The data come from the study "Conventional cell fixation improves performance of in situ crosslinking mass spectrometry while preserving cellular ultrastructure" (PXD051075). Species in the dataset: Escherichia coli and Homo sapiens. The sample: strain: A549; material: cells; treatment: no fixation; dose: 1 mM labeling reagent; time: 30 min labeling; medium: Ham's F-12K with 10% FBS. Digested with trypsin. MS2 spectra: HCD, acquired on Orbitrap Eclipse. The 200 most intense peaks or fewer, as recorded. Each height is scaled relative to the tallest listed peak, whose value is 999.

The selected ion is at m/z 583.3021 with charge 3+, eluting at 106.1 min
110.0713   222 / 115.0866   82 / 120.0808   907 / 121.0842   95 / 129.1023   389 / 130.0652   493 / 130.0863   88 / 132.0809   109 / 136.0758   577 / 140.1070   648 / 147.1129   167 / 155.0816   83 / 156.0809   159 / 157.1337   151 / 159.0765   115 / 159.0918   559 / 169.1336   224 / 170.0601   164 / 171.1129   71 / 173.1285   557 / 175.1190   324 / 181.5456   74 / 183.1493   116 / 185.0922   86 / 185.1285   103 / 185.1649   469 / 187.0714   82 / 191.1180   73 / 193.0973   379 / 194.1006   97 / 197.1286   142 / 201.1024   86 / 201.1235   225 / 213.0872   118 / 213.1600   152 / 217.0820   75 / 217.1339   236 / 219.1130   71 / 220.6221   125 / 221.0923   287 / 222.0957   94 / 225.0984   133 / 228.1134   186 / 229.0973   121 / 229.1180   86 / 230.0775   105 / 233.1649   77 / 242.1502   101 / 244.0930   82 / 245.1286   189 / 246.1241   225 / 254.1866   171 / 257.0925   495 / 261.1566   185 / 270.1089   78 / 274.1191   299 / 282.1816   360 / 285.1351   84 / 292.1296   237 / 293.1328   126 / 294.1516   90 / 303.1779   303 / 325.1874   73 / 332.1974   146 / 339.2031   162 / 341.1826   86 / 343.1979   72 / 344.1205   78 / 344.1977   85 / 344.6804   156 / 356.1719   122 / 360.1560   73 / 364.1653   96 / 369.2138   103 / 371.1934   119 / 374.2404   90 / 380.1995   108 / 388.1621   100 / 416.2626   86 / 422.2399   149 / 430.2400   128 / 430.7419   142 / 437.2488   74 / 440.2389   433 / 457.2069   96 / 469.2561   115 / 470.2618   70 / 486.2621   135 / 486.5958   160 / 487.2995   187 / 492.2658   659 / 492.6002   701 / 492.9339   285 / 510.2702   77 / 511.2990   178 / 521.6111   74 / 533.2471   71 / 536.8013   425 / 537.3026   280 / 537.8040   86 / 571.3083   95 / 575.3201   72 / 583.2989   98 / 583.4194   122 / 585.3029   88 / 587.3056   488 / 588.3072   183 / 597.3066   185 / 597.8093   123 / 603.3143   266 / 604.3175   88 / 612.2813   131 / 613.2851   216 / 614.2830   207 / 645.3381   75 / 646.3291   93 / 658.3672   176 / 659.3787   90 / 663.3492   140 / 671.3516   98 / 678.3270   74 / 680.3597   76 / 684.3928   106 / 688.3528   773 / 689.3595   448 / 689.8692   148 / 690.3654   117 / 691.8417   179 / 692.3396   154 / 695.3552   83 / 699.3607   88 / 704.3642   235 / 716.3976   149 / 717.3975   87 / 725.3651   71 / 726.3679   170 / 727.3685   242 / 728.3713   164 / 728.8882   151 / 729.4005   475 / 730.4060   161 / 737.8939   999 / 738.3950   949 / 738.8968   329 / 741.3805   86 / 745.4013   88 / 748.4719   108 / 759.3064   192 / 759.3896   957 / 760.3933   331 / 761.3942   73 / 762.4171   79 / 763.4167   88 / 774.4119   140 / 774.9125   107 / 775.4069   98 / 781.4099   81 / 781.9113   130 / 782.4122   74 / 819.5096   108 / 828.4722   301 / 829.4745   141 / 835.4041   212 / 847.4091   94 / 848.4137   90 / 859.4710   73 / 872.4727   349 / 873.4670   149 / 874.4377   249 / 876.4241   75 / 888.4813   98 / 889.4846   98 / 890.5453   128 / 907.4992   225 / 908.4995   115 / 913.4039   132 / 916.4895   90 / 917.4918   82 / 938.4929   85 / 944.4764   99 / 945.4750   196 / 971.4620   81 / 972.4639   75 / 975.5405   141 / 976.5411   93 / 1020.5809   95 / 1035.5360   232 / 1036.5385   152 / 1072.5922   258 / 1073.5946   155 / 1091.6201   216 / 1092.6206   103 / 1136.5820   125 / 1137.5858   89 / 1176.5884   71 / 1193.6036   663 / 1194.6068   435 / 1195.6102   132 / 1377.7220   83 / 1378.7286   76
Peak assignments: 175.12 (y1 +R), 303.18 (y2 +Q), 440.24 (y3 +H), 220.62 (y3++), 587.31 (y4 +F), 688.35 (y5 +T), 344.68 (y5++), 759.39 (y6 +A), 380.20 (y6++), 872.47 (y7 +L), 1035.54 (y8 +Y), 1136.58 (y9 +T), 1193.60 (y10 +G), 597.31 (y10++), 1377.72 (y11 +K[+56.0262]), 737.89 (y12++ +P), 492.27 (y12+++), 781.41 (y13++ +S), 274.12 (b2 +WS), 876.42 (b7), 741.38 (y6-H2O), 371.19 (y6-H2O++), 1176.59 (y10-NH3), 680.36 (y11-H2O++), 728.89 (y12-H2O++), 695.36 (b6-H2O), 246.12 (a2), 583.30 (precursor+++), 325.19 (int K[+56.0262]GT-H2O), 339.20 (int PK[+56.0262]G), 343.20 (int K[+56.0262]GT), 369.21 (int SPK[+56.0262]), 603.31 (int PK[+56.0262]GTY), 716.40 (int PK[+56.0262]GTYL), 110.07 (imm H), 120.08 (imm F), 136.08 (imm Y), 159.09 (imm W), 121.08 (imm F isotope), 492.60 (y12+++ isotope), 492.93 (y12+++ 2nd isotope), 588.31 (y4 isotope), 597.81 (y10++ isotope), 604.32 (int PK[+56.0262]GTY isotope), 689.36 (y5 isotope), 690.37 (y5 2nd isotope), 717.40 (int PK[+56.0262]GTYL isotope), 738.40 (y12++ isotope), 738.90 (y12++ 2nd isotope), 760.39 (y6 isotope), 761.39 (y6 2nd isotope), 781.91 (y13++ isotope), 782.41 (y13++ 2nd isotope), 1036.54 (y8 isotope), 1137.59 (y9 isotope), 1194.61 (y10 isotope), 1195.61 (y10 2nd isotope), 1378.73 (y11 isotope)
Call: WSPK[+56.0262]GTYLATFHQR (strong)
Formula: C82H118N22O21 | Backbone bonds with an ion: 13 of 13 | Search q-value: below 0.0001 | Measured neutral mass: 1746.884 Da | Residues whose order the peaks leave open: none